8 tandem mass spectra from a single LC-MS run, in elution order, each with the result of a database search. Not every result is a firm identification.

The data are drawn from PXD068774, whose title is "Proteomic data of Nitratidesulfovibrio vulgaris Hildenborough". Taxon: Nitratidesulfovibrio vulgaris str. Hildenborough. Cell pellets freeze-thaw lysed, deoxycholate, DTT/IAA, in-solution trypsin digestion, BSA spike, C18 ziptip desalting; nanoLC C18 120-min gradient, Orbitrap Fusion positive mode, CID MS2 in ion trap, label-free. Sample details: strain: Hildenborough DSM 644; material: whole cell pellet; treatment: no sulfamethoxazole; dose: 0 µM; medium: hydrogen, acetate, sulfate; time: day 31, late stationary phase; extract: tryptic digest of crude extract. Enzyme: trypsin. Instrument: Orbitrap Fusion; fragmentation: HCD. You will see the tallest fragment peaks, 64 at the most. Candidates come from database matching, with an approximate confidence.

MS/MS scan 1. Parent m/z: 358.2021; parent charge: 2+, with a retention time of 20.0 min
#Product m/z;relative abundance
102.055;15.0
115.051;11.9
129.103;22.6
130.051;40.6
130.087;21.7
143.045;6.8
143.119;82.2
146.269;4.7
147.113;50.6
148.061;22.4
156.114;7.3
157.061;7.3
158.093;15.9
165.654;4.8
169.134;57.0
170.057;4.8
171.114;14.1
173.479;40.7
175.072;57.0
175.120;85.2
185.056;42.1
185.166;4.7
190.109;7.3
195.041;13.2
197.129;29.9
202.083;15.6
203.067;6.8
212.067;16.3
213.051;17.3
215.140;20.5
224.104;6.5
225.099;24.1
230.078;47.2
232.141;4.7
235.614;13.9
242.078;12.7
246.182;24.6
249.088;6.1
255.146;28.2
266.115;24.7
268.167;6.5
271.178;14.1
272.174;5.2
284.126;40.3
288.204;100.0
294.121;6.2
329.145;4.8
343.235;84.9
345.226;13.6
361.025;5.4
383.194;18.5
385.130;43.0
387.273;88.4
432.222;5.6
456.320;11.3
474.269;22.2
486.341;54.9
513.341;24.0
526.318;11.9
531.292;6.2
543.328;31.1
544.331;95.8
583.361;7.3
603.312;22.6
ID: DSGLPVK - 0.99
Intensity explained: 22%; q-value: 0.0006; Order taken from the database: D1-S2
Explained peaks: 147.11 -> y1, 246.18 -> y2, 343.24 -> y3, 456.32 -> y4, 513.34 -> y5, 203.07 -> b2, 129.10 -> y1-H2O, 130.09 -> y1-NH3, 185.06 -> b2-H2O, 242.08 -> b3-H2O, 175.07 -> a2, 268.17 -> GLP internal

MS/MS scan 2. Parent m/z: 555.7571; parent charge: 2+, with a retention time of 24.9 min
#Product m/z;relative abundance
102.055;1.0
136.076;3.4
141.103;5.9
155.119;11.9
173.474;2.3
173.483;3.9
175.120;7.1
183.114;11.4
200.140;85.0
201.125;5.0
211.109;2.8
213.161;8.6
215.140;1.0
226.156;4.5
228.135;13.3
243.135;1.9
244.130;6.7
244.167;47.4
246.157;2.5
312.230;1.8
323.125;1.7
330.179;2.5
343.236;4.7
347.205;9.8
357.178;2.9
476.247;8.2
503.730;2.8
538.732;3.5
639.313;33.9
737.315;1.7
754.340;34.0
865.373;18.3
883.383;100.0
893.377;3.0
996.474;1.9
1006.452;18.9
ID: NIEDYETAR - 0.99
Intensity explained: 66%; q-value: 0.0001; Order taken from the database: none
Explained peaks: 175.12 -> y1, 246.16 -> y2, 347.21 -> y3, 476.25 -> y4, 639.31 -> y5, 754.34 -> y6, 883.38 -> y7, 996.47 -> y8, 228.14 -> b2, 357.18 -> b3, 330.18 -> y3-NH3, 737.32 -> y6-NH3, 211.11 -> b2-NH3, 200.14 -> a2, 215.14 -> IE-CO internal, 243.14 -> IE internal, 102.06 -> Imm-E, 136.08 -> Imm-Y

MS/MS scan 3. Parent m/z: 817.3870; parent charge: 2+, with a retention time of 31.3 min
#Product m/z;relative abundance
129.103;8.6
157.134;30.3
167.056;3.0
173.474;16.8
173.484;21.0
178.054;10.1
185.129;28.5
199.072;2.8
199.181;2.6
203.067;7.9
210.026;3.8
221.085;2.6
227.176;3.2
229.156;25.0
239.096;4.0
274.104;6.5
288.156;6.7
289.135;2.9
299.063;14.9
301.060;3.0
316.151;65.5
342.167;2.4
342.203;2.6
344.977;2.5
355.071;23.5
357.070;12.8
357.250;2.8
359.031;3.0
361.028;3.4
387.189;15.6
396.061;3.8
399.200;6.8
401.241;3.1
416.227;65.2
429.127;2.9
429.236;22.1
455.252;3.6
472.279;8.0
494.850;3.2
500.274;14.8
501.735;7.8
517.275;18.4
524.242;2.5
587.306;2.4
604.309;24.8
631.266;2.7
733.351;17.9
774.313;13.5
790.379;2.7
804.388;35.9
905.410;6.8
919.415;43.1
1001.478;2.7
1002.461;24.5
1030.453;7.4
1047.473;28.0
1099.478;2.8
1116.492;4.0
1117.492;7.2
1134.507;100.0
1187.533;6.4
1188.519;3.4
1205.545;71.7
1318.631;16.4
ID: SDILASQDAESTPGSR - 0.99
Intensity explained: 69%; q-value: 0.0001; Order taken from the database: S1-D2, P13-R16
Explained peaks: 416.23 -> y4, 517.28 -> y5, 604.31 -> y6, 733.35 -> y7, 804.39 -> y8, 919.42 -> y9, 1047.47 -> y10, 524.24 -> y10++, 1134.51 -> y11, 1205.55 -> y12, 1318.63 -> y13, 203.07 -> b2, 316.15 -> b3, 429.24 -> b4, 500.27 -> b5, 587.31 -> b6, 399.20 -> y4-NH3, 1116.49 -> y11-H2O, 1187.53 -> y12-H2O, 1188.52 -> y12-NH3, 288.16 -> a3, 401.24 -> a4, 472.28 -> a5, 157.13 -> LA-CO internal, 185.13 -> LA internal, 199.18 -> IL-CO internal, 227.18 -> IL internal, 342.20 -> DIL internal

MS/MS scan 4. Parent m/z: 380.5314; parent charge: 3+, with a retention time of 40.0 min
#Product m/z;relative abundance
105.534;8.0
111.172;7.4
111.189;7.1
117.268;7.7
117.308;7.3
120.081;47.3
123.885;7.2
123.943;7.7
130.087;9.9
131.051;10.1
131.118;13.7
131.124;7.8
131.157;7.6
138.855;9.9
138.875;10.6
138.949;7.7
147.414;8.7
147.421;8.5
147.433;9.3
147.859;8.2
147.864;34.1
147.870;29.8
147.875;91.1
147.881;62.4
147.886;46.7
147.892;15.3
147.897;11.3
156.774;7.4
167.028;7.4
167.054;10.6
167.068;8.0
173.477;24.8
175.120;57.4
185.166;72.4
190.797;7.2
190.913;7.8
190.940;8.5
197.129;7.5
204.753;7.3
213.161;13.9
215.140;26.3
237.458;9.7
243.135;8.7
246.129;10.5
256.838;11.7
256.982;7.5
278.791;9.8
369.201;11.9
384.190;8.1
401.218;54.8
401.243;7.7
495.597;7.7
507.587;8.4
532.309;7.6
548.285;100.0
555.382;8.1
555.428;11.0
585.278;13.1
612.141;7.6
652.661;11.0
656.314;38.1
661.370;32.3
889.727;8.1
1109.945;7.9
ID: LELQASEGHR - 0.90
Intensity explained: 13%; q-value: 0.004; Order taken from the database: L1-E2, L3-Q4, S6-E7, G8-H9
Explained peaks: 175.12 -> y1, 369.20 -> y3, 585.28 -> y5, 656.31 -> y6, 243.14 -> b2, 215.14 -> a2

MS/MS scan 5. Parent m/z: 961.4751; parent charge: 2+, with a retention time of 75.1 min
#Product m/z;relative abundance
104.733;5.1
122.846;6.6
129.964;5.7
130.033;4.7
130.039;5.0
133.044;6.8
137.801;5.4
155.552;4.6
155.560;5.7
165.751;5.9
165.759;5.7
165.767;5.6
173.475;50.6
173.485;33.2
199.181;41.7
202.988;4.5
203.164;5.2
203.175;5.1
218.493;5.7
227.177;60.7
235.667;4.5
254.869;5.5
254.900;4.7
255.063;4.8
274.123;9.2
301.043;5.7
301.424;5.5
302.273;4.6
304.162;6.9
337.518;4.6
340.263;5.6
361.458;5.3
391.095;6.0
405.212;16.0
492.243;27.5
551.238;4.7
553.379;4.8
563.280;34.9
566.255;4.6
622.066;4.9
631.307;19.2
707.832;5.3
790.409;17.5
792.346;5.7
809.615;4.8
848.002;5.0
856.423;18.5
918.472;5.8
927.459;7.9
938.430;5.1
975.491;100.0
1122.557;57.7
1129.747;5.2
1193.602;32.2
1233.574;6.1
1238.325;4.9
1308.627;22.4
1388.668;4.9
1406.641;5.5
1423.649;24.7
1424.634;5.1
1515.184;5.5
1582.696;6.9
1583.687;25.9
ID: LLIC(+57.02)NDAFGQNIASTER - 0.99
Intensity explained: 53%; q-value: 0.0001; Order taken from the database: C4-N5, N11-I12, E16-R17
Explained peaks: 304.16 -> y2, 405.21 -> y3, 492.24 -> y4, 563.28 -> y5, 790.41 -> y7, 918.47 -> y8, 975.49 -> y9, 1122.56 -> y10, 1193.60 -> y11, 1308.63 -> y12, 1582.70 -> y14, 227.18 -> b2, 340.26 -> b3, 199.18 -> a2, 274.12 -> IC(+57.02) internal, 133.04 -> Imm-C(cam)

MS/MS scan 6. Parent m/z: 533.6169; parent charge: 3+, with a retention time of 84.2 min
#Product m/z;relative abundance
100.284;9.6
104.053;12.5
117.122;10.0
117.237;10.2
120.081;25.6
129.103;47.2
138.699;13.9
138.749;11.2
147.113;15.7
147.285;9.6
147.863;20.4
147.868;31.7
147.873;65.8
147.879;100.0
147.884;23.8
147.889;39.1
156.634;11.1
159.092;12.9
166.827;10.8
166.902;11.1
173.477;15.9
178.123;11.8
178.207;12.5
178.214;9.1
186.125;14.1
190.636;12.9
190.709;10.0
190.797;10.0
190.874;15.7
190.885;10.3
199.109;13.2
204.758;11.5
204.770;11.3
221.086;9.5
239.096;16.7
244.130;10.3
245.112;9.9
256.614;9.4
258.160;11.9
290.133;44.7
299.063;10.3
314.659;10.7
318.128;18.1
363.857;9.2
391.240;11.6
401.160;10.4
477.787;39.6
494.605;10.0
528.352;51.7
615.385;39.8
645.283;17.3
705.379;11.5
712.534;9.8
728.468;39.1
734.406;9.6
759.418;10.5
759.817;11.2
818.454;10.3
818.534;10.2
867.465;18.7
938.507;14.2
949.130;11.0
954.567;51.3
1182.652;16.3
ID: MWVNNPELSPVGKK - 0.99
Intensity explained: 34%; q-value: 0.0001; Order taken from the database: P6-E7, P10-K13
Explained peaks: 147.11 -> y1, 528.35 -> y5, 615.39 -> y6, 728.47 -> y7, 954.57 -> y9, 477.79 -> y9++, 1182.65 -> y11, 734.41 -> y13++, 318.13 -> b2, 645.28 -> b5, 129.10 -> y1-H2O, 290.13 -> a2, 104.05 -> Imm-M, 159.09 -> Imm-W

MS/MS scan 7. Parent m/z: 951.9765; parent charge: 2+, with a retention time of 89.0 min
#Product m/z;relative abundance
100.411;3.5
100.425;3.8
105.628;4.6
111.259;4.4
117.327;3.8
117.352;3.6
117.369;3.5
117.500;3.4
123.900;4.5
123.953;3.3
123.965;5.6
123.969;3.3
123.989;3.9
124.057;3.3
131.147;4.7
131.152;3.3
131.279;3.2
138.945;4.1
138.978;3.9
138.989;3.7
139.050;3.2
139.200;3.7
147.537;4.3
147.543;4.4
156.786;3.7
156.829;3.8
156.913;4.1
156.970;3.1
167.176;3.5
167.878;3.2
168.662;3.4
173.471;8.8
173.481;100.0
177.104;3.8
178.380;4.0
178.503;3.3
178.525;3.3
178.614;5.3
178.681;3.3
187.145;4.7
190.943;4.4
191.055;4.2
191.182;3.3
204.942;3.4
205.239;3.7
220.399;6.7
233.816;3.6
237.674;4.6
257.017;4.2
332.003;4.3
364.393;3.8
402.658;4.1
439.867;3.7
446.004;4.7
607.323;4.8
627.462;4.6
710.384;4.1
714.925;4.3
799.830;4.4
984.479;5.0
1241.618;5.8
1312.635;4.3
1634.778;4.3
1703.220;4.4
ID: TITSSTAGSIEFTGLFDR - 0.60; alternatively other - 0.40
Explained peaks: 607.32 -> y5, 984.48 -> y8, 1241.62 -> y11, 1312.64 -> y12, 187.15 -> a2

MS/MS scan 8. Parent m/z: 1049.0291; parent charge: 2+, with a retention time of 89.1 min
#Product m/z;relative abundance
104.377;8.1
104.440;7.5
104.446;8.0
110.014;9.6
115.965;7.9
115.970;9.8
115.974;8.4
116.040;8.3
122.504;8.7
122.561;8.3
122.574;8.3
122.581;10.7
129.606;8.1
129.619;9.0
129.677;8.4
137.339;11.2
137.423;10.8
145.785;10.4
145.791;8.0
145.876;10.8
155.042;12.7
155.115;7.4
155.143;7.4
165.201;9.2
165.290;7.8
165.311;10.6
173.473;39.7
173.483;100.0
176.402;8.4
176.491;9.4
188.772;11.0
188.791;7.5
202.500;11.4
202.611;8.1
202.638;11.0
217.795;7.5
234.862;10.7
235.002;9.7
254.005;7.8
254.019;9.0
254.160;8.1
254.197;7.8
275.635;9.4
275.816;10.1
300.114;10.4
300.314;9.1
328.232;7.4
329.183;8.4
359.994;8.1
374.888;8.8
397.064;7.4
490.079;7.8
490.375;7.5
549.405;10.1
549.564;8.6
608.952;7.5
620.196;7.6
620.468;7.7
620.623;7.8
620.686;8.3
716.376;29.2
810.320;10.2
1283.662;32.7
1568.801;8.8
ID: SIQAEGIDPDIEIPFEAPR - 0.60; alternatively other - 0.40
Explained peaks: 716.38 -> y6, 1283.66 -> y11, 1568.80 -> y14, 329.18 -> b3, 254.16 -> y2-H2O